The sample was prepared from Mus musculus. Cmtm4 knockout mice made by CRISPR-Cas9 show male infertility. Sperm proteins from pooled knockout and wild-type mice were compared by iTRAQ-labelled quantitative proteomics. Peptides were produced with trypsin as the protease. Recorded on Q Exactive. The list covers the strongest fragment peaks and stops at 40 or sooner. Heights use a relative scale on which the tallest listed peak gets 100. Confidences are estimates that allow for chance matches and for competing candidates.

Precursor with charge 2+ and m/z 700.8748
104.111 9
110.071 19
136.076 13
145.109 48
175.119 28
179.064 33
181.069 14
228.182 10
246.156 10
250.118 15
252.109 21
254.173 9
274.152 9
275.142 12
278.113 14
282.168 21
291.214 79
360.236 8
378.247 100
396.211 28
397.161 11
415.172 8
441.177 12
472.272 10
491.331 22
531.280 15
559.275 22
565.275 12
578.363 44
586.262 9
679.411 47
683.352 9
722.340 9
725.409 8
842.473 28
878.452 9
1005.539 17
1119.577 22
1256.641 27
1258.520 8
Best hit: [+144.1021]-HNYYTSISK[+144.1021], almost certain
Mods: an iTRAQ 4-plex tag on the N-terminus and an iTRAQ 4-plex tag on K9; Explained intensity: 70%; Bonds covered: 8 of 8; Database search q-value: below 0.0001; From protein: Phosphoglycerate mutase 2 (Pgam2, O70250); Neutral mass: 1399.735 Da
What each peak is:
* 110.071 = imm. H
* 136.076 = imm. Y
* 145.109 = cleaved tag
* 250.118 = int. NY-CO
* 254.173 = a1
* 278.113 = int. NY
* 282.168 = b1
* 291.214 = y1
* 360.236 = y2-H2O
* 378.247 = y2
* 396.211 = b2
* 441.177 = int. NYY
* 491.331 = y3
* 531.280 = a3
* 559.275 = b3
* 578.363 = y4
* 679.411 = y5
* 722.340 = b4
* 842.473 = y6
* 1005.539 = y7
* 1119.577 = y8